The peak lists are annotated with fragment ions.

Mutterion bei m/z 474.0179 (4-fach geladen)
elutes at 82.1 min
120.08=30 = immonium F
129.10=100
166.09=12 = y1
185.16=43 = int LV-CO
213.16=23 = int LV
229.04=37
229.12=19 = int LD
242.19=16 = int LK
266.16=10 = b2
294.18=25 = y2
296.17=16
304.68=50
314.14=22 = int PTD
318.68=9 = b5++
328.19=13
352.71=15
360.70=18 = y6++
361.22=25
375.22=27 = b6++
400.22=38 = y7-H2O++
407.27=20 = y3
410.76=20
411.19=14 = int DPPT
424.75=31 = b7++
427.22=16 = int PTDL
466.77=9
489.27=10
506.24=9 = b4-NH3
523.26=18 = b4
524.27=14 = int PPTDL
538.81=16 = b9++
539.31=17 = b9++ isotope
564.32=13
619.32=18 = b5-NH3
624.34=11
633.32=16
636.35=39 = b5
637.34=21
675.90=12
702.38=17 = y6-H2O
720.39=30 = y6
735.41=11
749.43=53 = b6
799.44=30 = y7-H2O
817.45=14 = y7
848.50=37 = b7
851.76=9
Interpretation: KHEQILVLDPPTDLKF (prob. 0.99)
Modified residues: none
Calculated mass: 1892.0407 Da
Error: +0.9 ppm
Intensity explained: 64%
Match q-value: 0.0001
Neutral mass: 1892.042 Da
Residues whose order the peaks leave open: K1-H2, E3-Q4, L8-D9, P11-D13

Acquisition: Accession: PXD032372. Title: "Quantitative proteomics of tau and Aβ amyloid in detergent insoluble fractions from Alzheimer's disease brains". The sample originates from Homo sapiens. The sample: material: frontal cortex; clinical group: Alzheimer's disease. Digestion was done with Lys-N. Acquired on Orbitrap Eclipse with HCD.